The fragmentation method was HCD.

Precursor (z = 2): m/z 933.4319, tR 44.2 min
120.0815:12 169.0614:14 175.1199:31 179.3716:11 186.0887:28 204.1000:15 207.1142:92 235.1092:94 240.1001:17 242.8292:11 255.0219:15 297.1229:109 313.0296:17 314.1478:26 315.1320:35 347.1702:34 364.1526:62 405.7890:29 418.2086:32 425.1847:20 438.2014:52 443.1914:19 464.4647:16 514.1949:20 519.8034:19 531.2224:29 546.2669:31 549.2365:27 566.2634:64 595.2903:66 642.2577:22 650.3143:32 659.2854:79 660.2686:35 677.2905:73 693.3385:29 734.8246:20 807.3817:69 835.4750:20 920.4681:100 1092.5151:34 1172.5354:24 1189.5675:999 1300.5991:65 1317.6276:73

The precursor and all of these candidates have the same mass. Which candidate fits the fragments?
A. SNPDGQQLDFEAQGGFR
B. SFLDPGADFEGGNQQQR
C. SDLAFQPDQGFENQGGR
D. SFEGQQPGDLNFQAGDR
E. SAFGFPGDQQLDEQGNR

Final answer: D, SFEGQQPGDLNFQAGDR. Totals of matched b and y ions: 1 for A, 2 for B, 2 for C, 15 for D and 1 for E.

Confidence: almost certain, 99%
Peak identities: imm F = 120.0815, y1 = 175.1199, internal-GQ = 186.0887, a2 = 207.1142, b2 = 235.1092, internal-EGQ-H2O = 297.1229, internal-GQQ = 314.1478, internal-EGQ = 315.1320, y3 = 347.1702, b3 = 364.1526, y4 = 418.2086, internal-EGQQ = 443.1914, b5-H2O = 531.2224, y5 = 546.2669, b5 = 549.2365, y11 2+ = 595.2903, y12-H2O 2+ = 650.3143, b6-H2O = 659.2854, b6-NH3 = 660.2686, b6 = 677.2905, y6 = 693.3385, y7 = 807.3817, y8 = 920.4681, y10 = 1092.5151, y11-NH3 = 1172.5354, y11 = 1189.5675, y12-NH3 = 1300.5991, y12 = 1317.6276